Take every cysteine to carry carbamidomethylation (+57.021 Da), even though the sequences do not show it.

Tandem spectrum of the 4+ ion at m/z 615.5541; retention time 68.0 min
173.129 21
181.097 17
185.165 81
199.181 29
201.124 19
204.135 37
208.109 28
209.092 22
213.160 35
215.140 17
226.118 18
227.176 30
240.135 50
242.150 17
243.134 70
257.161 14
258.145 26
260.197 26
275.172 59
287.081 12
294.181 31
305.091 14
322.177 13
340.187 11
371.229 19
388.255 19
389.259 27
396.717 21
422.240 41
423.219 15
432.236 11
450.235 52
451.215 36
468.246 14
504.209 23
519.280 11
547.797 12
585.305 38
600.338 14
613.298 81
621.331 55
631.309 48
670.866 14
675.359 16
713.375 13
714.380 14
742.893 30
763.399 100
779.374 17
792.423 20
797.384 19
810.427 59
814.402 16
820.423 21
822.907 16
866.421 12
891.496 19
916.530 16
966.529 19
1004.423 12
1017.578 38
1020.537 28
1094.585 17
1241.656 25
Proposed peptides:
#1 QPLEYPSCGSVFQRPPGHFAGK 99%
Monoisotopic mass: 2458.1852 Da
Matched intensity: 53%
Backbone bonds with an ion: 16 of 21
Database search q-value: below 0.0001
Fragment matches: b5-H2O at 613.298, int. LE at 243.134, y3 at 275.172, y8 at 810.427, y11++ at 621.331, b4-H2O at 450.235, b5 at 631.309, y4 at 422.240, y2 at 204.135, b4-NH3 at 451.215, y14++ at 742.893, b2-H2O at 208.109, y3-NH3 at 258.145, y11 at 1241.656, b2-NH3 at 209.092, y9 at 966.529, b7-H2O at 797.384, b2 at 226.118, y10 at 1094.585, int. LE-CO at 215.140, y15-NH3++ at 814.402, y15++ at 822.907, int. SCG at 305.091, y3-H2O at 257.161, y13++ at 714.380, y12++ at 670.866, b4 at 468.246, b3-NH3 at 322.177, y7 at 713.375, int. SCG-H2O at 287.081, y16++ at 866.421, y10++ at 547.797, int. PLE at 340.187, int. FQR at 432.236

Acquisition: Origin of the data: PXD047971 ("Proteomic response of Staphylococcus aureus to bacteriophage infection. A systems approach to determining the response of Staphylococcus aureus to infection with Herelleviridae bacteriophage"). Material from Staphylococcus aureus was analysed. The study asks how a phage-resistant clinical Staphylococcus aureus strain of sequence type 239 responds to infection with a Herelleviridae phage. Exponential cultures were either infected with phage vB_SauM-515A1 at MOI 10 or left uninfected for 30 min, in three biological replicates, and analysed by proteomics alongside transcriptomics. Cells were lysed with lysostaphin and deoxycholate, reduced with TCEP, alkylated with chloroacetamide, precipitated with chloroform-methanol, digested with trypsin and desalted on C18. Analysis was by nanoLC reversed-phase C18 on a Q Exactive HF-X with nano-ESI. Sample details: strain: SA191REV (sequence type 239); material: cells; medium: LB. Protease: trypsin.